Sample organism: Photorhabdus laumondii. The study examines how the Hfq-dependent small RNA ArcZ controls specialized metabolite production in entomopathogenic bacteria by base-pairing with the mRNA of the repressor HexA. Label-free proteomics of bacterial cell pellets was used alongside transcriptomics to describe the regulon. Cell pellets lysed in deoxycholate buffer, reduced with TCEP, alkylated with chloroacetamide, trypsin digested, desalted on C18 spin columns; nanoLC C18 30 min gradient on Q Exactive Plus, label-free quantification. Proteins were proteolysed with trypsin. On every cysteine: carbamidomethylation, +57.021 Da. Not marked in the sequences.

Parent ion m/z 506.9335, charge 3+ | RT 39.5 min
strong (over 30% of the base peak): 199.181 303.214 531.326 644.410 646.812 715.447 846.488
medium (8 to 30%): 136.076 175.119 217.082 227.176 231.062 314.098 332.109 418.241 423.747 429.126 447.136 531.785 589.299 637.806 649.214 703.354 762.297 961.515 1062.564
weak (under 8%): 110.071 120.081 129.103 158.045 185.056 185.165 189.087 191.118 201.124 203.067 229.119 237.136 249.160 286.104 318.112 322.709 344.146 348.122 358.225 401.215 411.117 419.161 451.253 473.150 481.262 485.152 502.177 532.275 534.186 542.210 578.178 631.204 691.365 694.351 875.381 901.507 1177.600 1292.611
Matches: unidentified